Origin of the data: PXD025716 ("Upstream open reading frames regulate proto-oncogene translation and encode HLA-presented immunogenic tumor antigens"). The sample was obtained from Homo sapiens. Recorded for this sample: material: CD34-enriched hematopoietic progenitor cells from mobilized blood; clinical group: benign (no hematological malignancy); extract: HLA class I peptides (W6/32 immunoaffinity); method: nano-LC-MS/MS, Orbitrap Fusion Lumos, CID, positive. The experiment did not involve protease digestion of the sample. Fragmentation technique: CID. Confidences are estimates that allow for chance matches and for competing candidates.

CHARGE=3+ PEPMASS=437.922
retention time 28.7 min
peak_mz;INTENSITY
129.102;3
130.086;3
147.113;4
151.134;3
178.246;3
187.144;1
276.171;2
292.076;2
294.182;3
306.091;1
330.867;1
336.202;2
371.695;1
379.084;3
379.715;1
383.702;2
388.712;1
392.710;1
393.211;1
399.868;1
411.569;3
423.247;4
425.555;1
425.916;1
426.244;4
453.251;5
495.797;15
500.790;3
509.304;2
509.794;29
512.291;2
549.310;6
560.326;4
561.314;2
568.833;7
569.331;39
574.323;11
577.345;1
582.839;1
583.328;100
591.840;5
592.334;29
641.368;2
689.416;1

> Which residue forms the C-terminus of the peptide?
Lysine, written K.

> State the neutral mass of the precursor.
1310.744 Da, i.e. (m/z − 1.00728) × 3.

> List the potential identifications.
GTIRSRSFIFK
Posterior probability: 99%

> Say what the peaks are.
- b10++, 583.328
- b9++, 509.794
- b10-H2O++, 574.323
- y9-NH3++, 568.833
- b8++, 453.251
- y1, 147.113
- b9-H2O++, 500.790
- y1-H2O, 129.102
- y1-NH3, 130.086
- y2, 294.182
- y8-NH3++, 512.291
- b6++, 336.202
- y2-H2O, 276.171
- y5, 641.368
- b7++, 379.715
- y9++, 577.345